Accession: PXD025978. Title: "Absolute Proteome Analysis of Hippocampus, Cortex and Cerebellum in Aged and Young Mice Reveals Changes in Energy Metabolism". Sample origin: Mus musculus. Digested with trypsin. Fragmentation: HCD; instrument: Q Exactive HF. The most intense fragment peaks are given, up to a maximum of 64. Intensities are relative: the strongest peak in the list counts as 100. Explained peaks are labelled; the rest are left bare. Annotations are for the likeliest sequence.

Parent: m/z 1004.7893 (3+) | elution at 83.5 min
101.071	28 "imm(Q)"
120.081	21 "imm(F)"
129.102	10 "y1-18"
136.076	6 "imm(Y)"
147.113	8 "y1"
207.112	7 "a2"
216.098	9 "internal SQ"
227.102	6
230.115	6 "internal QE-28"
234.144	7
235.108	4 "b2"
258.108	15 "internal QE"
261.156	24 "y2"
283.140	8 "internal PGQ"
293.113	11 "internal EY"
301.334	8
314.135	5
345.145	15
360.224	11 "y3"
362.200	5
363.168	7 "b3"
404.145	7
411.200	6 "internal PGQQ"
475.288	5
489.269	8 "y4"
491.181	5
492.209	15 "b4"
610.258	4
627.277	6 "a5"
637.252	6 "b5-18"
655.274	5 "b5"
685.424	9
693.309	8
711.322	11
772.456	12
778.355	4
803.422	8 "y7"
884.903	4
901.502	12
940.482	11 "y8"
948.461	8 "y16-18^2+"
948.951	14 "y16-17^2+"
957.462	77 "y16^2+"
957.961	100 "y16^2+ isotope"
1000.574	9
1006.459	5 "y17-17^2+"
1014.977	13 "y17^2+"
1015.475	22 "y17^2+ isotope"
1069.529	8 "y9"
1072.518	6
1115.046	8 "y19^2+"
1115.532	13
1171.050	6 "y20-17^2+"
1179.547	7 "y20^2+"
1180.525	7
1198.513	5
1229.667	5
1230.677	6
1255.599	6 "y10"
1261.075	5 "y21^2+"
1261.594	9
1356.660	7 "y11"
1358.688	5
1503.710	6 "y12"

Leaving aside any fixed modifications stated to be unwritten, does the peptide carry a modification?
No, none to report.

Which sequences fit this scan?
FSQEYESIDPGQQFTWEHSNLEVNK
Confidence: 0.99

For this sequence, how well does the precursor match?
We calculate m/z 1004.7931, so the error is -3.7 ppm.

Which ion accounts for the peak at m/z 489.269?
The ion observed at m/z 489.269 is y4. It represents the last 4 residues (EVNK), charge 1+.

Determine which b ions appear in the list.
b2, b3, b4 and b5.

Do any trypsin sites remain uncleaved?
Zero.